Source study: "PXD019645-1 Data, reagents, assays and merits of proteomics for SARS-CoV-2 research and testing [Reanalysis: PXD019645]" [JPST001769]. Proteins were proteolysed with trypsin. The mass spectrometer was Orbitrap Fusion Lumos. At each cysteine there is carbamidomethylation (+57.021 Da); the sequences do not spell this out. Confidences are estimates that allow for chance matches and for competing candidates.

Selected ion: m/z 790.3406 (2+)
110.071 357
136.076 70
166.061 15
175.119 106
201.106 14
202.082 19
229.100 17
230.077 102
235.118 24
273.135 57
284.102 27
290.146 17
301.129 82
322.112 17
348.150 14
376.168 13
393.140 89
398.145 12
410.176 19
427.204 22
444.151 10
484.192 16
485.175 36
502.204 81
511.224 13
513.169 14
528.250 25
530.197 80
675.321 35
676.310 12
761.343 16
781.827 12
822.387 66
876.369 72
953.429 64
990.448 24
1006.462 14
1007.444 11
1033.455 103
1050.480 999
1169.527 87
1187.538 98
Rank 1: NDYHPMFFTHDR 0.99
Precursor mass error: -0.5 ppm; Share of listed intensity explained: 91%; Bond coverage: 10 of 11; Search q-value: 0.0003; Neutral mass: 1578.667 Da; Order taken from the database: N1-D2
Ion assignments: 175.119 -> y1+, 290.146 -> y2+, 427.204 -> y3+, 528.250 -> y4+, 675.321 -> y5+, 822.387 -> y6+, 953.429 -> y7+, 1050.480 -> y8+, 1187.538 -> y9+, 230.077 -> b2+, 393.140 -> b3+, 530.197 -> b4+, 410.176 -> y3-NH3+, 511.224 -> y4-NH3+, 1033.455 -> y8-NH3+, 1169.527 -> y9-H2O+, 513.169 -> b4-NH3+, 202.082 -> a2+, 502.204 -> a4+, 781.827 -> precursor-NH3++, 201.106 -> internal PM-CO, 229.100 -> internal PM, 235.118 -> internal HP, 273.135 -> internal YH-CO, 301.129 -> internal YH, 376.168 -> internal PMF, 761.343 -> internal PMFFTH, 110.071 -> imm(H), 136.076 -> imm(Y)